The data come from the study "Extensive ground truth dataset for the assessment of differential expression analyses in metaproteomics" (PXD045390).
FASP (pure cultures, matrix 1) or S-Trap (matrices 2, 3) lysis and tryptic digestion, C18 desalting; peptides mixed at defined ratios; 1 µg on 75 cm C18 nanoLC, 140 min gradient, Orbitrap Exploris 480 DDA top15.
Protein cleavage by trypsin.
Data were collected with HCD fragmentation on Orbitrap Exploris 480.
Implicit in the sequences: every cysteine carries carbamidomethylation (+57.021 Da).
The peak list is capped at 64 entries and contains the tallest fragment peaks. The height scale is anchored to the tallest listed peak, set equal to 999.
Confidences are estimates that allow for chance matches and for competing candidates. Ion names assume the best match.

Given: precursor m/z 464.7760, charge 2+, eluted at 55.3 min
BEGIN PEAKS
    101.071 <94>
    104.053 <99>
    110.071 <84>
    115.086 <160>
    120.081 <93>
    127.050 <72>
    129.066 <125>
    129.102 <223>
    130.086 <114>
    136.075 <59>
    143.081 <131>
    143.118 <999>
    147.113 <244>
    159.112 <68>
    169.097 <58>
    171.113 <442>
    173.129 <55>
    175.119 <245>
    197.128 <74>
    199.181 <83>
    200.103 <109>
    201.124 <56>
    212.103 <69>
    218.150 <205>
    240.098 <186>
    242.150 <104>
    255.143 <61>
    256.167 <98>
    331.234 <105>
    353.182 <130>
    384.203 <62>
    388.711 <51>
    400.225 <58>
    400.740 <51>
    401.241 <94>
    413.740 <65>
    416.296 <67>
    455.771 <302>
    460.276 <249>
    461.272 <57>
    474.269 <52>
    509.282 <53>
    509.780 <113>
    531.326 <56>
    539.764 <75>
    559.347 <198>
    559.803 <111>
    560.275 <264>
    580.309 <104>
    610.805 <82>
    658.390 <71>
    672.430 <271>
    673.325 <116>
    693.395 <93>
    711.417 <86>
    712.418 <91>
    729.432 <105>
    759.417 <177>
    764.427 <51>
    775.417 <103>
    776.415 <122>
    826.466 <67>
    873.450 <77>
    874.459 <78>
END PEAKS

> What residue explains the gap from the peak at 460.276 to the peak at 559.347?
The match is valine (V): gap 99.071, residue mass 99.068.

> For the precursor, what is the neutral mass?
Evaluating 2 × (m/z − 1.00728) gives 927.537 Da.

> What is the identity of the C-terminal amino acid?
Lysine, symbol K.

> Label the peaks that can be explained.
455.771 [p-H2O^2], 672.430 [y6], 460.276 [y4], 147.113 [y1], 129.102 [y1-H2O], 218.150 [y2], 559.347 [y5], 240.098 [b2-NH3], 353.182 [b3-NH3], 130.086 [y1-NH3], 331.234 [y3], 580.309 [b5-H2O], 101.071 [a1], 693.395 [b6-H2O], 201.124 [y2-NH3], 764.427 [b7-H2O]

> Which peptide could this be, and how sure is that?
QQLVEIAK, 99%
Probably mixed in: AVAAGM(+15.99)NPMDLKR/3 at m/z 463.90, with 171.113 [b2], 175.119 [y1], 242.150 [b3], 416.296 [y3], 531.326 [y4], 759.417 [y6]